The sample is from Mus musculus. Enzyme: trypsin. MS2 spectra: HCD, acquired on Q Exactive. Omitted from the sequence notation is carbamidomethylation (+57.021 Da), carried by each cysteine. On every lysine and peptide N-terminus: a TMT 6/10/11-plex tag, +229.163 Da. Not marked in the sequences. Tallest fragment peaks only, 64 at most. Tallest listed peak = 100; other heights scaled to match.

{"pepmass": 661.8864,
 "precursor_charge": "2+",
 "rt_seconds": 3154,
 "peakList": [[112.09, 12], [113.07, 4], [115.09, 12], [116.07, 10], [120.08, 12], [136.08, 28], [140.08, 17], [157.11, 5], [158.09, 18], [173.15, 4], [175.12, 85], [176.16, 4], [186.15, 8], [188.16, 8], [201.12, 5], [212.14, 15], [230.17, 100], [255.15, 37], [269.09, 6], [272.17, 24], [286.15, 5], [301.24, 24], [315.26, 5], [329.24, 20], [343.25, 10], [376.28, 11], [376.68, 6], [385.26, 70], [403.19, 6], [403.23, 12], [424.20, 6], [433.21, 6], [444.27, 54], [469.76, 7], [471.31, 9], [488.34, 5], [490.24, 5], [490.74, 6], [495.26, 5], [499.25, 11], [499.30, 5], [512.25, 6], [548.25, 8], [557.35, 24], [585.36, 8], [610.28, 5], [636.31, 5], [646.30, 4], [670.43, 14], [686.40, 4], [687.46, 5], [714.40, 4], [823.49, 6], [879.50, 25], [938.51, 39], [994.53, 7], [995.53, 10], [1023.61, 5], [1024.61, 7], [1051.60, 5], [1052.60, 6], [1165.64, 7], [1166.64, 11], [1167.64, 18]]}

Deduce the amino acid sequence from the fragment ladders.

At charge 2+, a precursor m/z of 661.8864 gives a neutral mass of 1321.758 Da.

The y ions, taken from the C-terminus, build up from water plus a proton (19.018):
y1 175.12: +156.10 = R
y2 272.17: +97.05 = P
y3 385.26: +113.09 = L/I
y? 879.50: +494.24 = a gap, not read here
y? 994.53: +115.03 = D
Subtracting the last y ion from MH+: 328.24 = V with the terminal +229.16

b-ion ladder, read starting at the N-terminus, from a single proton (1.007):
b1 329.24: +328.23 = V with the terminal +229.16
b2 444.27: +115.03 = D
b3 557.35: +113.08 = L/I
b4 670.43: +113.08 = L/I
b5 823.49: +153.06 = H(+15.99)
b6 938.51: +115.02 = D
b7 1051.60: +113.09 = L/I
Remainder from the last b ion to MH+ minus water: 253.15 = maybe P + R; order not shown

Result: VDLIH[+15.9949]DLPR, 1321.756 Da (calculated). Caveat: nothing in these steps tells L from I.

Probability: 0.90
Ions assigned: 230.17 is cleaved tag, 175.12 is y1, 385.26 is y3, 444.27 is b2, 938.51 is b6, 255.15 is y2-NH3, 879.50 is y7, 301.24 is a1, 272.17 is y2, 557.35 is b3, 329.24 is b1, 158.09 is y1-NH3, 670.43 is b4, 112.09 is R-NH3 immonium, 994.53 is y8, 469.76 is b6²⁺, 823.49 is b5, 269.09 is internal H[+15.9949]D, 1052.60 is b7 M+1, 495.26 is internal DLIH[+15.9949], 636.31 is y5-NH3, 1051.60 is b7, 1023.61 is a7, 157.11 is y1-H2O